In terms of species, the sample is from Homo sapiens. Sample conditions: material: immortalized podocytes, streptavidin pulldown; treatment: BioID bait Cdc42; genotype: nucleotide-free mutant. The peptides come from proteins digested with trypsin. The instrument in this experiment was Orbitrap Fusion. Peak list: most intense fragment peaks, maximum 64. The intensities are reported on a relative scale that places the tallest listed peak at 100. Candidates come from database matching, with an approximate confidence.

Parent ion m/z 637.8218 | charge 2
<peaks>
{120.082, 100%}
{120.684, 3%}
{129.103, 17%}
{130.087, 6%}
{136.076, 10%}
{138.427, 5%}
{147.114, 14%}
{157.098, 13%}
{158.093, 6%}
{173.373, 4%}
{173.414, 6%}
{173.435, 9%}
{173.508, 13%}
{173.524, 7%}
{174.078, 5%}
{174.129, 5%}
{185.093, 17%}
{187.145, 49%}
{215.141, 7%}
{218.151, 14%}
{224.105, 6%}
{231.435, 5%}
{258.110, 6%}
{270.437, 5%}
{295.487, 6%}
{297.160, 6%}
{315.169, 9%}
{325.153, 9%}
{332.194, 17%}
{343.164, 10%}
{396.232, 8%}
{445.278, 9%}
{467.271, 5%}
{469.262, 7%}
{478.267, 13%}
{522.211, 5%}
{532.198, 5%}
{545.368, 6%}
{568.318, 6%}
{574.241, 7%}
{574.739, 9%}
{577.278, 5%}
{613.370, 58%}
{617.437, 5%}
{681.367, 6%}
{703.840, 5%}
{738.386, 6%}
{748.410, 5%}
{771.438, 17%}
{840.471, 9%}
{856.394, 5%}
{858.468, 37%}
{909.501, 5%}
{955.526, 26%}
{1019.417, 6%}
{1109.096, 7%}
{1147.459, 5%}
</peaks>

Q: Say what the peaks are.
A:
Imm-F: 120.08
y1-H2O: 129.10
y1-NH3: 130.09
y1: 147.11
int(PS-CO): 157.10
int(PS): 185.09
y2: 218.15
y3-NH3: 315.17
y3: 332.19
int(PSGT): 343.16
y4: 445.28
y10-H2O²⁺: 469.26
y10²⁺: 478.27
y6: 613.37
y8: 771.44
y9: 858.47
y10: 955.53

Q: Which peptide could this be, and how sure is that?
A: DGFPSGTPALNAK
How sure: near certain, 99%